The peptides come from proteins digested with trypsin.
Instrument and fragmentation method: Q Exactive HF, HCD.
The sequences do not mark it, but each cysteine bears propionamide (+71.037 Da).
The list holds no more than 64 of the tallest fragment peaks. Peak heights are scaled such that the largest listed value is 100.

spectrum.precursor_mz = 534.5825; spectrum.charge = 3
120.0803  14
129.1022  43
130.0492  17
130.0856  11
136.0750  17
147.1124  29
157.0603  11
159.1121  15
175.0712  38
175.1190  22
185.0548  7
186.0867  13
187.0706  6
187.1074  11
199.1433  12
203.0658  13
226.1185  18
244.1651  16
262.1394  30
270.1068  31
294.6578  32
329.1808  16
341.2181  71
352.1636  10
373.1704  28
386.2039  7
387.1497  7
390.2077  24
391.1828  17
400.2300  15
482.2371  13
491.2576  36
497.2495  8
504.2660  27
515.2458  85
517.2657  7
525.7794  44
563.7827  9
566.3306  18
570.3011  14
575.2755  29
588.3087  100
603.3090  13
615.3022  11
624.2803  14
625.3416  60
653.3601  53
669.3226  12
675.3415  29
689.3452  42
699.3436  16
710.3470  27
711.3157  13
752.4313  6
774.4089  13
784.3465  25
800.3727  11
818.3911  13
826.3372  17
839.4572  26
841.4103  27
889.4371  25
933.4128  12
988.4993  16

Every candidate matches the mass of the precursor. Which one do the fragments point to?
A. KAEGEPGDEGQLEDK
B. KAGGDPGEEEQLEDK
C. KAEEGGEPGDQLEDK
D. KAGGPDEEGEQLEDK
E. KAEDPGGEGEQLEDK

Final answer: A, KAEGEPGDEGQLEDK. Matches (b and y ions) = 12 for A, 4 for B, 6 for C, 6 for D and 7 for E.

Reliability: 99%
Fragment assignments: 515.2458 -> b5, 129.1022 -> y1-H2O, 689.3452 -> y6, 270.1068 -> int PGD, 262.1394 -> y2, 147.1124 -> y1, 373.1704 -> y3-H2O, 504.2660 -> y4, 784.3465 -> b8, 391.1828 -> y3, 329.1808 -> b3, 818.3911 -> y7, 669.3226 -> b7, 933.4128 -> y8, 615.3022 -> y5-NH3, 800.3727 -> y7-H2O, 130.0856 -> y1-NH3, 386.2039 -> b4, 387.1497 -> int AEGE
Apparently also in the isolation window: DSSGQHVDVSPTSQR, charge 3, m/z 533.92; its peaks: 175.1190 -> y1, 203.0658 -> b2, 390.2077 -> y3, 491.2576 -> y4, 588.3087 -> y5, 675.3415 -> y6, 774.4089 -> y7, 826.3372 -> b8, 889.4371 -> y8, 988.4993 -> y9